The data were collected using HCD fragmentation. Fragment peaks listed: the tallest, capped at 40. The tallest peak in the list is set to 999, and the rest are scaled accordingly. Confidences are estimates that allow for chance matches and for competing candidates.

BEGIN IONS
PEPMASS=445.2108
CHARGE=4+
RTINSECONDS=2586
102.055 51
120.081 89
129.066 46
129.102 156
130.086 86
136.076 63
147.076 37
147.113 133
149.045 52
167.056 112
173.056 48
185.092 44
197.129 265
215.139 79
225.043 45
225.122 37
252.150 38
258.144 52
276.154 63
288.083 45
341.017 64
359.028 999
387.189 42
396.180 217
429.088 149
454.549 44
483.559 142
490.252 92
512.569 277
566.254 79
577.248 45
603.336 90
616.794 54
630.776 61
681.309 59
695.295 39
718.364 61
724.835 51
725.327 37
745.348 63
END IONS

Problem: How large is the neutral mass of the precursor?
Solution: 1776.814 Da. Working: subtract the proton mass 1.00728 from the m/z, then multiply by 4.

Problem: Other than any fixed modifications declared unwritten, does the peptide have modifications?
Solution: Yes. Mods: deamidation on N12.

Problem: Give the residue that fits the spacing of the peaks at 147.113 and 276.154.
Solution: Here the gap is 129.041, a match for glutamate (E) with its residue mass of 129.043.

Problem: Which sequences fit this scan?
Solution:
- ELSSEGIRDDRN(+0.98)EEK - high, 99%

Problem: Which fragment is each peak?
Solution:
- 147.113: y1 +K
- 276.154: y2 +E
- 396.180: y6 2+
- 616.794: y10 2+
- 454.549: y11 3+ +E
- 724.835: y12 2+ +S
- 483.559: y12 3+
- 512.569: y13 3+ +S
- 129.102: y1-H2O
- 130.086: y1-NH3
- 258.144: y2-H2O
- 387.189: y3-H2O
- 225.122: b2-H2O
- 102.055: a1
- 215.139: a2